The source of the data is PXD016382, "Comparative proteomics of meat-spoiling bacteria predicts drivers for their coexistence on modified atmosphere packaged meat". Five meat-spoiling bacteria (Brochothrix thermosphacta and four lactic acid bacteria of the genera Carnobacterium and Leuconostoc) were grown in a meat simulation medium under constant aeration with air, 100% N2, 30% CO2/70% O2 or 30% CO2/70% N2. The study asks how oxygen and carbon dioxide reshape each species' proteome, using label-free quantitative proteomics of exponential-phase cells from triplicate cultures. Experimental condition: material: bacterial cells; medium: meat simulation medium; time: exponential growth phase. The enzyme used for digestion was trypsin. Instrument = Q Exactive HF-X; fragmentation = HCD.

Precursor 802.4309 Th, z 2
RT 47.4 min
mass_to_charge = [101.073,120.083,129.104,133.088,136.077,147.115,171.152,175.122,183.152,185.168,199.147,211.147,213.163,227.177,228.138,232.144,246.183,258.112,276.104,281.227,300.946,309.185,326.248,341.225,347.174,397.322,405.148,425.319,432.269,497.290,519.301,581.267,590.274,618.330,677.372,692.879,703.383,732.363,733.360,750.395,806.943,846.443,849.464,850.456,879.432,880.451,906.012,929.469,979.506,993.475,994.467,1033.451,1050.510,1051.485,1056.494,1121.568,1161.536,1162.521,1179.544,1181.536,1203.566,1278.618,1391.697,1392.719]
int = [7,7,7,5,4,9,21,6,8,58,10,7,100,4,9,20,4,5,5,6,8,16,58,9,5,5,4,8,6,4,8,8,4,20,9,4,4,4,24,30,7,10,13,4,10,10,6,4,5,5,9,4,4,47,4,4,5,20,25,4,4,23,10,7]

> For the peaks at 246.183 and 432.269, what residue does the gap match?
The difference is 186.086, which corresponds to tryptophan (W), residue mass 186.079.

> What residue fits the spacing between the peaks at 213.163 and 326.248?
For a gap of 113.085, the match is leucine or isoleucine (L/I), with residue mass 113.084.

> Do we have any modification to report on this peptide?
No modifications to list.

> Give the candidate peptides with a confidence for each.
VIIVQGDSDSASWVK (confidence 99%)

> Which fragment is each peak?
147.115 is y1+; 246.183 is y2+; 432.269 is y3+; 519.301 is y4+; 677.372 is y6+; 879.432 is y8+; 994.467 is y9+; 1051.485 is y10+; 1179.544 is y11+; 590.274 is y11++; 1278.618 is y12+; 1391.697 is y13+; 213.163 is b2+; 326.248 is b3+; 425.319 is b4+; 129.104 is y1-H2O+; 1161.536 is y11-H2O+; 1162.521 is y11-NH3+; 581.267 is y11-H2O++; 185.168 is a2+; 397.322 is a4+; 227.177 is int(II); 228.138 is int(VQ); 341.225 is int(IVQ); 101.073 is immonium Q

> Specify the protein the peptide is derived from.
Uncharacterized protein (CNY62_07310, A0A1D2LG39, Brochothrix thermosphacta), residues 110 to 124.

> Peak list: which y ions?
y1, y2, y3, y4, y6, y8, y9, y10, y11, y12 and y13.

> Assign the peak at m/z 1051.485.
For m/z 1051.485, the assignment is y10+: the last 10 residues (GDSDSASWVK), charge 1+.